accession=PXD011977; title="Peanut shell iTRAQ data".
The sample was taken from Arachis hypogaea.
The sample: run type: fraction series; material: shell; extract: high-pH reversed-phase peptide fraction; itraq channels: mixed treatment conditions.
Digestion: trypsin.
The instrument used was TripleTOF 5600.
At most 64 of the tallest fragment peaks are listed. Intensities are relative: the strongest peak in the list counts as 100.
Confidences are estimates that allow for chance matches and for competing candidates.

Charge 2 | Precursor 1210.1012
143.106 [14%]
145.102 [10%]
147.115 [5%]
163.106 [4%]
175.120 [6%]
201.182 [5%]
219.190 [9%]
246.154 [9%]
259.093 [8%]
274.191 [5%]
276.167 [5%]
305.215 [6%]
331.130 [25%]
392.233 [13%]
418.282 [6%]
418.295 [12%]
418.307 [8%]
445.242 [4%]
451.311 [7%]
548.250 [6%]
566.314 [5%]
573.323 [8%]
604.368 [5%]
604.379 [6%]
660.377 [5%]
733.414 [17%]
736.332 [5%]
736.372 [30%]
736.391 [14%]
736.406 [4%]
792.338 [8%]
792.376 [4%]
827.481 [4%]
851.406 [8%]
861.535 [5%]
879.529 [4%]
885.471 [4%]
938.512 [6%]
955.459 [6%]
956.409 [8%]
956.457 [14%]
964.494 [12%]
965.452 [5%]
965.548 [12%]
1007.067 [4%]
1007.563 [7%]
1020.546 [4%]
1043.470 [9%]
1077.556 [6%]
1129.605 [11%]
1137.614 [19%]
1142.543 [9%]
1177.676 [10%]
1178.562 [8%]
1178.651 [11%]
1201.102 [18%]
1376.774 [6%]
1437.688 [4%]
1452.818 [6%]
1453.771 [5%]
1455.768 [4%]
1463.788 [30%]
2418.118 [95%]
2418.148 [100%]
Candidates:
* [+304.2054]-SSSSTSDSVVTLLDYGAGNVR (0.99)
Molecular formula: C94[13C]7H167N28[15N]O39
Theoretical neutral mass: 2418.2181 Da
Measured neutral mass: 2418.188 Da
Cleavage: one end was not made by the enzyme
Order not shown by the fragments: S1-S3, S4-D7, V10-T11, G16-N19
Annotation: {"175.12": "y(1)", "274.19": "y(2)", "573.32": "y(6)", "736.37": "y(7)", "851.41": "y(8)", "964.49": "y(9)", "1077.56": "y(10)", "1376.77": "y(13)", "1463.79": "y(14)", "566.31": "b(3)", "956.46": "b(7)", "1043.47": "b(8)", "1142.54": "b(9)", "1455.77": "b(12)", "736.39": "b(5)-H2O", "1201.10": "precursor-H2O²⁺", "305.22": "tag ion"}